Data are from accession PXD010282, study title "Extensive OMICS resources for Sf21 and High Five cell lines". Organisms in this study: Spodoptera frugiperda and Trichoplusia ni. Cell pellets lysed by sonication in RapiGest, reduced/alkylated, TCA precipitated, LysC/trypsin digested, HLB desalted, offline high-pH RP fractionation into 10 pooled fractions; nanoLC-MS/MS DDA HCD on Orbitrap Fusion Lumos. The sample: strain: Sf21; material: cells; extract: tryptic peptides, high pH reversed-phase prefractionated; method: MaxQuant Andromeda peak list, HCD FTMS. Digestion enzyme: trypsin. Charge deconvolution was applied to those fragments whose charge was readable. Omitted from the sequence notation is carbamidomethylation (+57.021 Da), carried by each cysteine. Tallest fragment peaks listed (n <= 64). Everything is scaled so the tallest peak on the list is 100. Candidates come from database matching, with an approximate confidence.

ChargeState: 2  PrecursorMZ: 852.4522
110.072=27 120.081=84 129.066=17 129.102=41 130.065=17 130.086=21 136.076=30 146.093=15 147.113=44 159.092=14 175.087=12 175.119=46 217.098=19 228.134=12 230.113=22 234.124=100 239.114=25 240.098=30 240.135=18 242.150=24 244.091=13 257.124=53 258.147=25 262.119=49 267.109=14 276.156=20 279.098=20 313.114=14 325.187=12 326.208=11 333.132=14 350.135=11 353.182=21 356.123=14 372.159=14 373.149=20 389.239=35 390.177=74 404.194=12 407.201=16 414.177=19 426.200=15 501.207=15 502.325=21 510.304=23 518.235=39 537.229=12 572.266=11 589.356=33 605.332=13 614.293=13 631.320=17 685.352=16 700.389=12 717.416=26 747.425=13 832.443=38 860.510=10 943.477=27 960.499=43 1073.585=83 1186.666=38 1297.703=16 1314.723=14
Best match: NFQQIIQDQSLLEK
Assignment confidence: 99%
Mods: none
Calculated monoisotopic mass: 1702.8890 Da
Precursor error: +0.5 ppm
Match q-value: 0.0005
Neutral mass: 1702.890 Da
Order taken from the database: N1-F2
Labelled peaks:
110.072=27[n/a] 120.081=84[immonium F] 129.066=17[n/a] 129.102=41[y1-H2O] 130.065=17[n/a] 130.086=21[y1-NH3] 136.076=30[n/a] 146.093=15[n/a] 147.113=44[y1] 159.092=14[n/a] 175.087=12[n/a] 175.119=46[n/a] 217.098=19[n/a] 228.134=12[n/a] 230.113=22[n/a] 234.124=100[a2] 239.114=25[n/a] 240.098=30[n/a] 240.135=18[n/a] 242.150=24[QI internal] 244.091=13[QD internal] 257.124=53[QQ internal] 258.147=25[y2-H2O] 262.119=49[b2] 267.109=14[n/a] 276.156=20[y2] 279.098=20[n/a] 313.114=14[n/a] 325.187=12[n/a] 326.208=11[n/a] 333.132=14[n/a] 350.135=11[n/a] 353.182=21[n/a] 356.123=14[n/a] 372.159=14[n/a] 373.149=20[b3-NH3] 389.239=35[y3] 390.177=74[b3] 404.194=12[FQQ internal] 407.201=16[n/a] 414.177=19[n/a] 426.200=15[n/a] 501.207=15[b4-NH3] 502.325=21[y4] 510.304=23[n/a] 518.235=39[b4] 537.229=12[n/a] 572.266=11[n/a] 589.356=33[y5] 605.332=13[n/a] 614.293=13[b5-NH3] 631.320=17[b5] 685.352=16[n/a] 700.389=12[y6-NH3] 717.416=26[y6] 747.425=13[n/a] 832.443=38[y7] 860.510=10[n/a] 943.477=27[y8-NH3] 960.499=43[y8] 1073.585=83[y9] 1186.666=38[y10] 1297.703=16[y11-NH3] 1314.723=14[y11]